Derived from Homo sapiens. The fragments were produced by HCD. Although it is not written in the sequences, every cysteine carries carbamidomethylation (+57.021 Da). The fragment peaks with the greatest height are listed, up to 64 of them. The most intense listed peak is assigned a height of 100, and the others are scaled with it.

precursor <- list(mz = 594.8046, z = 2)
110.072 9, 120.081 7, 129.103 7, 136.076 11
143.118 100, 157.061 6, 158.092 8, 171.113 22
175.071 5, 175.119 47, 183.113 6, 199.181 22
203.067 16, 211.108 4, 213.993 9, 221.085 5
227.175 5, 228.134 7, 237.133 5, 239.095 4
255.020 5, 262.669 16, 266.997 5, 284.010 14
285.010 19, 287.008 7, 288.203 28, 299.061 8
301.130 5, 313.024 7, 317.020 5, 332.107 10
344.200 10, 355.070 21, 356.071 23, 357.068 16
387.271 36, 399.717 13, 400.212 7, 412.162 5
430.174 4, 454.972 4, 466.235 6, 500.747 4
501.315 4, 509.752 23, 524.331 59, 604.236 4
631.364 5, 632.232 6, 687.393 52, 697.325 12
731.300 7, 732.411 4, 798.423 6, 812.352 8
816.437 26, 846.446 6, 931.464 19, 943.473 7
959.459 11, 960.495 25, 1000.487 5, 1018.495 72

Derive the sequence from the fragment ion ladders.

Precursor m/z 594.8046, charge 2+, neutral mass 1187.595 Da.

We read the y series from the C-terminus, starting from water plus a proton (19.018):
y1 175.119: +156.101 = R
y2 288.203: +113.084 = L/I
y3 387.271: +99.068 = V
y4 524.331: +137.060 = H
y5 687.393: +163.062 = Y
y6 816.437: +129.044 = E
y7 931.464: +115.027 = D
y8 1018.495: +87.031 = S
MH+ exceeds the last y ion by 170.11, corresponding to a mass that would fit A + V, or G + L/I

These singly charged ions give only part of the sequence: [gap 170.11]SDEYHVLR. L is written for L/I.

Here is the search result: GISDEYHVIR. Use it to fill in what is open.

The gap of 170.11 is GI, calculated 170.106.
The whole peptide comes to 1187.593 Da, against 1187.595 measured.

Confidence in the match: 99%
Interpreted peaks:
| m/z | ion |
|---|---|
| 175.12 | y1 +R |
| 288.20 | y2 +I |
| 387.27 | y3 +V |
| 524.33 | y4 +H |
| 687.39 | y5 +Y |
| 344.20 | y5^2+ |
| 816.44 | y6 +E |
| 931.46 | y7 +D |
| 466.24 | y7^2+ |
| 1018.50 | y8 +S |
| 509.75 | y8^2+ |
| 171.11 | b2 +GI |
| 158.09 | y1-17 |
| 798.42 | y6-18 |
| 399.72 | y6-18^2+ |
| 400.21 | y6-17^2+ |
| 1000.49 | y8-18 |
| 500.75 | y8-18^2+ |
| 143.12 | a2 |
| 175.07 | int(SD-28) |
| 203.07 | int(SD) |
| 237.13 | int(HV) |
| 301.13 | int(YH) |
| 332.11 | int(SDE) |
| 412.16 | int(EYH-18) |
| 430.17 | int(EYH) |
| 110.07 | immonium H |
| 136.08 | immonium Y |